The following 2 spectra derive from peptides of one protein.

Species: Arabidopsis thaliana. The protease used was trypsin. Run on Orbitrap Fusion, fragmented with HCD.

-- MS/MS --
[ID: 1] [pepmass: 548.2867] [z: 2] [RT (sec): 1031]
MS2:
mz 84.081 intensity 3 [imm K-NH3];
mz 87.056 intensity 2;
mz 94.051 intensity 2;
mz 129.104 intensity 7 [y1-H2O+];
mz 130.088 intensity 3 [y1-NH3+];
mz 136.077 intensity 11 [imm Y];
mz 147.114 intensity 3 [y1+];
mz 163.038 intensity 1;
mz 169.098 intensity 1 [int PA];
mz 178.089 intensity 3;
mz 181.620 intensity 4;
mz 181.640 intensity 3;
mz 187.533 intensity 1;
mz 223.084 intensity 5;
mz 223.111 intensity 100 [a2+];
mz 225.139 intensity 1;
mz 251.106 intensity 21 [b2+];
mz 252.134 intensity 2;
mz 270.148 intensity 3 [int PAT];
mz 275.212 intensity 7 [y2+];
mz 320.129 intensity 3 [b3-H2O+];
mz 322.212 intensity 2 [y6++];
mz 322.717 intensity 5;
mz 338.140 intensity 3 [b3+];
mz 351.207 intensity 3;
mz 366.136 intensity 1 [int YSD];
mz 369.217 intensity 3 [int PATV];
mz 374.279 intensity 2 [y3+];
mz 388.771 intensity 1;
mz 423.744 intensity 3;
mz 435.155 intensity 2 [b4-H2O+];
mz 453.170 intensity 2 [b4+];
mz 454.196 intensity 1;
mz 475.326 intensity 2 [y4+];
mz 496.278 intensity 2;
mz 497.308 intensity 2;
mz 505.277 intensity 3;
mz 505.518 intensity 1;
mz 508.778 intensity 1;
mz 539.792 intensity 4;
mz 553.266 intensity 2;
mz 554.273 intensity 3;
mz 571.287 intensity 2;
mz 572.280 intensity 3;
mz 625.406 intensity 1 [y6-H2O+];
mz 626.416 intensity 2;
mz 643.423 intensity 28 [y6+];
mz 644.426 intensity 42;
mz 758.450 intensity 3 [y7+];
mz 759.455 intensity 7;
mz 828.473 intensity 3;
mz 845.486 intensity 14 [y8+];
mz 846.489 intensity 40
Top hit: SYSDPATVKK - secure, 99%

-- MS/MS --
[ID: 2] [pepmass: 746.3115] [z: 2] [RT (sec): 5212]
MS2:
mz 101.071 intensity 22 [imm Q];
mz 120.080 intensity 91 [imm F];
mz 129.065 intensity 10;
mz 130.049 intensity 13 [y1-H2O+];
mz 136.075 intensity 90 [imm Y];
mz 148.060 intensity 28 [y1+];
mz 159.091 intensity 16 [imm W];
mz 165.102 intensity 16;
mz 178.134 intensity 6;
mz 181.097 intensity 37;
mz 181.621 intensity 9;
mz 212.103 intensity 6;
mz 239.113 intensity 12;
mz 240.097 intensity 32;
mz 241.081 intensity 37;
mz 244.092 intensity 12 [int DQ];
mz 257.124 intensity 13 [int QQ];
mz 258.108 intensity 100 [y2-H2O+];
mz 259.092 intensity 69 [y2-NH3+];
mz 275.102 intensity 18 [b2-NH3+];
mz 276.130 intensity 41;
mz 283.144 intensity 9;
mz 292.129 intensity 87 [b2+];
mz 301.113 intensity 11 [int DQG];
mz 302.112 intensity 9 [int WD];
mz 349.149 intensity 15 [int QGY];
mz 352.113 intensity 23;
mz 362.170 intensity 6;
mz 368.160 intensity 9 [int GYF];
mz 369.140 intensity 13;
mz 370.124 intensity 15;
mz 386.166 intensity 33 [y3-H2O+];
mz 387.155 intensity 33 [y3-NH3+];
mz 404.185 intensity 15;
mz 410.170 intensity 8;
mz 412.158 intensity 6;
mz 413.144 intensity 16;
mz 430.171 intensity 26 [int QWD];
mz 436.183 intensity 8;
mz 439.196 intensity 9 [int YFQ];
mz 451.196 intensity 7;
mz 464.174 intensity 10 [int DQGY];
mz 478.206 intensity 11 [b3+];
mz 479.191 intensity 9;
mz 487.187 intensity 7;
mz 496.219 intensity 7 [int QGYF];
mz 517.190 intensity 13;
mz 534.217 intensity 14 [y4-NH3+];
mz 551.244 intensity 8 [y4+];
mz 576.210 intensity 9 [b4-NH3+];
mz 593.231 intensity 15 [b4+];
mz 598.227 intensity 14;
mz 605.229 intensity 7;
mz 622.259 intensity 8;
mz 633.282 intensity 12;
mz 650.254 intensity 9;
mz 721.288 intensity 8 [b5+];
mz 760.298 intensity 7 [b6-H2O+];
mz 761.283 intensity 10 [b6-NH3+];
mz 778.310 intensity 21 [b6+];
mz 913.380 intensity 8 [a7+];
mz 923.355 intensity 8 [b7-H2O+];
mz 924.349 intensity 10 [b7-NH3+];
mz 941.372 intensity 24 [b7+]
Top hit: YQWDQGYFQQE - secure, 99%

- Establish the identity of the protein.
  Photosystem II CP47 reaction center protein (psbB, P56777).

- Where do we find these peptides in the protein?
  YQWDQGYFQQE (273-283), SYSDPATVKK (410-419).

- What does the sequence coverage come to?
  21 of 508 residues (4%).